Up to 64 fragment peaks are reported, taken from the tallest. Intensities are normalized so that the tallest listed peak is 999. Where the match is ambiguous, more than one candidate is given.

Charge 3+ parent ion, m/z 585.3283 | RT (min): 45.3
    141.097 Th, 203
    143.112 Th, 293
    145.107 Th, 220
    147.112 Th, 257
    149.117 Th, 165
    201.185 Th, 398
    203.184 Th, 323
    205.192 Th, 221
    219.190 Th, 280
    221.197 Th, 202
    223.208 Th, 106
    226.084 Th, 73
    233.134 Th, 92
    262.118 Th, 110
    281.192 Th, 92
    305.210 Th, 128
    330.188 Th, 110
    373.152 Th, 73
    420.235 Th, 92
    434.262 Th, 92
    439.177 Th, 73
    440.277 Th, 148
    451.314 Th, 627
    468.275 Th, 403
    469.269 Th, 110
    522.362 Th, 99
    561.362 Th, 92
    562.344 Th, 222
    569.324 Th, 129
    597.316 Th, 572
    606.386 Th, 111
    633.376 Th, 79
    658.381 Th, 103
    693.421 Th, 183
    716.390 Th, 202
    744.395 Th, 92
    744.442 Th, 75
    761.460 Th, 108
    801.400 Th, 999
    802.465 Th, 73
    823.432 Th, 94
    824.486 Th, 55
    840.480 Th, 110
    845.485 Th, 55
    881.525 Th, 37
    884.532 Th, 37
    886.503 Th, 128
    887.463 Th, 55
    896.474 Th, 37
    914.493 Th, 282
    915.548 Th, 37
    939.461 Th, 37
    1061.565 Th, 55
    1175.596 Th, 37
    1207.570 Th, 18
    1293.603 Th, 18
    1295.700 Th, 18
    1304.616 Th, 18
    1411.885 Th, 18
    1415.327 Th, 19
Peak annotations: y1 +K[iTRAQ8plex] at 451.31 | y3 +NQ at 693.42 | y4 +F at 840.48 | b1 +[iTRAQ8plex]-Y at 468.28 | b2 +E at 597.32 | b3 +F at 744.40 | b4 +G at 801.40 | b5 +I at 914.49 | b6 +F at 1061.57 | b7 +N at 1175.60 | y2-H2O at 561.36 | y2-NH3 at 562.34 | b5-H2O at 896.47 | a1 at 440.28 | a2 at 569.32 | a3 at 716.39 | int(FN) at 262.12 | cleaved tag at 305.21
Leading candidate: [iTRAQ8plex]-YEFGIFNQK[iTRAQ8plex], probability 99%
Molecular formula: C69[13C]14H124N18[15N]2O21
Monoisotopic mass: 1752.9660 Da
Error: -1.7 ppm
Bond coverage: 8 of 8
Order taken from the database: none

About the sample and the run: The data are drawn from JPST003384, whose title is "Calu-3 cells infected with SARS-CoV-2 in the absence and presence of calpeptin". Sample: Homo sapiens. The sample: strain: Calu-3; material: cells. Protein digestion was performed with trypsin. Measurements were performed with TripleTOF 5600 as the instrument.